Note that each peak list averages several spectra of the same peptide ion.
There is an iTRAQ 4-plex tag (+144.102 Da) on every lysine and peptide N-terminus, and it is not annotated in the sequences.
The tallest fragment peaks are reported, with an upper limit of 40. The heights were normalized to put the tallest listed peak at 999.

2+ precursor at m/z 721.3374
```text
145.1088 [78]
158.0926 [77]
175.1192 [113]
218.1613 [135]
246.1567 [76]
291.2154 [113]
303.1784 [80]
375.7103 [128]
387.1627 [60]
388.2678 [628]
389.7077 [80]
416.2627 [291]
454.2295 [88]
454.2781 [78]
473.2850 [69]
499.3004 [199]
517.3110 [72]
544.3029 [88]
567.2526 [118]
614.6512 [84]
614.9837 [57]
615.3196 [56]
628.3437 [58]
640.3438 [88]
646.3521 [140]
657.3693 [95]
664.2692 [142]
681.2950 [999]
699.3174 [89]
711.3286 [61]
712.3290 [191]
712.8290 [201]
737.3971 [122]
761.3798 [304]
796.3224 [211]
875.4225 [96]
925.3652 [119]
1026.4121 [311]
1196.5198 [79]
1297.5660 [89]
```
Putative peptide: TGITEDNYNDR (confidence 99%)
PTMs: only the fixed ones
Molecular formula: C56[13C]3H92N17[15N]O24
Backbone bonds with an ion: 8 of 10
Order not shown by the fragments: Y8-D10
Ion assignments: 175.1192 y1 | 567.2526 y4 | 681.2950 y5 | 796.3224 y6 | 925.3652 y7 | 1026.4121 y8 | 1196.5198 y10 | 246.1567 b1 | 303.1784 b2 | 416.2627 b3 | 517.3110 b4 | 646.3521 b5 | 761.3798 b6 | 875.4225 b7 | 158.0926 y1-NH3 | 387.1627 y3-NH3 | 664.2692 y5-NH3 | 499.3004 b4-H2O | 628.3437 b5-H2O | 218.1613 a1 | 388.2678 a3 | 712.3290 prec-H2O 2+ | 712.8290 prec-NH3 2+ | 145.1088 cleaved tag

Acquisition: The sample is from Plasmodium falciparum. MS/MS fragmentation: HCD.